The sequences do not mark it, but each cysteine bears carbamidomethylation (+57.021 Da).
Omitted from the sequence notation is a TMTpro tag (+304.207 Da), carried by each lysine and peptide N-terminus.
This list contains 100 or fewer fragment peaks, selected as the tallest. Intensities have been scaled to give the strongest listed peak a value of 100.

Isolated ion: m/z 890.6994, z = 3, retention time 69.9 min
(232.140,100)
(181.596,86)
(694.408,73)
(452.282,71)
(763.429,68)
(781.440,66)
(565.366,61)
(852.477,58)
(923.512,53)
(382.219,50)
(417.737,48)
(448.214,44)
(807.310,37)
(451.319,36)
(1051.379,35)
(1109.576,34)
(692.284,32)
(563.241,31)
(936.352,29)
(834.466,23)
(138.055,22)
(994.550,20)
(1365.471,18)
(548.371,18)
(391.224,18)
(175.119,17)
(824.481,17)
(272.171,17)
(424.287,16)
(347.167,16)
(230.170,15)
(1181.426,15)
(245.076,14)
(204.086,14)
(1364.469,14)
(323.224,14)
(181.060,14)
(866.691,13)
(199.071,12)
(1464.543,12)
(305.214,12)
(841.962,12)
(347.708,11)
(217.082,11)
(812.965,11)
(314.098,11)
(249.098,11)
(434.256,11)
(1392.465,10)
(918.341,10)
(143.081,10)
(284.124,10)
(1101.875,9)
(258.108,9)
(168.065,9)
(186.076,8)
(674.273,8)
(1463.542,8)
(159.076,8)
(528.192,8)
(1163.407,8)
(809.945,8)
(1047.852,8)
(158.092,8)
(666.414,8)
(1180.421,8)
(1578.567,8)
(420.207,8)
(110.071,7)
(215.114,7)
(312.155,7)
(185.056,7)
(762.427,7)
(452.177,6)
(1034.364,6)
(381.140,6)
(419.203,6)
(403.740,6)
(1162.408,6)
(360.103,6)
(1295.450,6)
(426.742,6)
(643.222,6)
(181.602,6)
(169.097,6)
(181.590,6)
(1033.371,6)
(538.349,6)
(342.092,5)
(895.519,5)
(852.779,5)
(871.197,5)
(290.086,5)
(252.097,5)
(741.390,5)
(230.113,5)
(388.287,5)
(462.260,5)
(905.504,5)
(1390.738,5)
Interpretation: FLESAAADVS(+79.97)DEDEDEDTDGR, confident, 99%
Formula: C99[13C]7H162N25[15N]2O51P
Calculated mass: 2669.0826 Da
Precursor mass error: -2.3 ppm
Share of listed intensity explained: 63%
Bonds covered: 19 of 20
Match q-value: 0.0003
Protein match: Striatin (Strn, O55106)
Position in protein: 236-256
Species: Mus musculus
Precursor neutral mass: 2669.076 Da
Interpreted peaks:
y2: 232.140
b3: 694.408
b1: 452.282
b4-H2O: 763.429
b4: 781.440
b2: 565.366
b5: 852.477
b6: 923.512
y4: 448.214
y7: 807.310
y9: 1051.379
b8: 1109.576
y6: 692.284
y5: 563.241
y8: 936.352
b5-H2O: 834.466
b7: 994.550
y12-H3PO4 isotope: 1365.471
y1: 175.119
a5: 824.481
a1: 424.287
y3: 347.167
internal DE: 245.076
y12-H3PO4: 1364.469
internal ES-H2O: 199.071
y13-H3PO4 isotope: 1464.543
intact tag: 305.214
internal ES: 217.082
y8-H2O: 918.341
internal AA: 143.081
internal AAD: 258.108
y6-H2O: 674.273
y13-H3PO4: 1463.542
internal SA: 159.076
y10-H2O isotope: 1163.407
y1-NH3: 158.092
a3: 666.414
y10: 1180.421
y14-H3PO4: 1578.567
y2-NH3: 215.114
y10-H2O: 1162.408
internal DED: 360.103
y11: 1295.450
y9-H2O: 1033.371
internal DED-H2O: 342.092
a6: 895.519
internal SAA: 230.113
b6-H2O: 905.504

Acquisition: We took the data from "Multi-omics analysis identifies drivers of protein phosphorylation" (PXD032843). The origin of the sample is Mus musculus. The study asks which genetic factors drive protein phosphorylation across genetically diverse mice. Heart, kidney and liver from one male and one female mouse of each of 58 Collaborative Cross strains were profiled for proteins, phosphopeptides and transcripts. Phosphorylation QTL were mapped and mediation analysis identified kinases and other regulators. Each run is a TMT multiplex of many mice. Sample details: strain: Collaborative Cross strains (mixed in multiplex); material: heart; treatment: fasted 6 hours; extract: Fe-NTA phosphopeptide enrichment; multiplexed samples: male and female mice of 58 Collaborative Cross strains plus pooled reference. The protease here was trypsin. Fragmentation mode: HCD.